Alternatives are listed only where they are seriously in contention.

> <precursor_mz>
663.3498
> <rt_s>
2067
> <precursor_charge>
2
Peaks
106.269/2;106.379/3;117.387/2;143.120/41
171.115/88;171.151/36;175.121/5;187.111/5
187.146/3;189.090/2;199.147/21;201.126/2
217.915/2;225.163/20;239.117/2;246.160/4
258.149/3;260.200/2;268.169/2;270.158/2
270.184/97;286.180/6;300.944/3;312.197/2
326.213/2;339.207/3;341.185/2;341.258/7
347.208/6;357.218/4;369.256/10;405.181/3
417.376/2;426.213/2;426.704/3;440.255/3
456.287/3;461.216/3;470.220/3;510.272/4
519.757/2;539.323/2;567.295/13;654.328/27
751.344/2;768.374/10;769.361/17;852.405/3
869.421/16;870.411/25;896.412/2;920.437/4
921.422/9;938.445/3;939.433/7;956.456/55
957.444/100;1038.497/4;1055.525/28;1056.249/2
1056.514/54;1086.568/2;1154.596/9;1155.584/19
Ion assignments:
y1	175.12
y2	246.16
y3	347.21
y4	510.27
y5	567.30
y6	654.33
y7	768.37
y8	869.42
y9	956.46
y10	1055.53
y11	1154.60
b2	171.12
b3	270.18
b4	369.26
b5	456.29
y7-17	751.34
y8-18^2	426.21
y8-17^2	426.70
y9-18	938.45
y9-17	939.43
y9-17^2	470.22
y10-17	1038.50
y10-17^2	519.76
b6-18	539.32
a2	143.12
a4	341.26
int(VV-28)	171.15
int(VS)	187.11
int(ST)	189.09
int(VV)	199.15
int(VVS-18)	268.17
int(VVS)	286.18
Putative peptide: AVVVSTNSGYTAR selected as M+1 (low); else AVVVSTN[Deamidated]SGYTAR (very low)
The 1 Da shift has two readings: isotope or deamidation.
Protein match: Pyruvate kinase (pyk, A0AB35G0F5)
Measured neutral mass: 1324.685 Da (M+1 peak)

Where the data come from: Sample conditions: material: bacterial cells; medium: meat simulation medium; time: exponential growth phase. Proteolytic enzyme: trypsin. The instrument in this experiment was Q Exactive HF-X; ions were fragmented by HCD.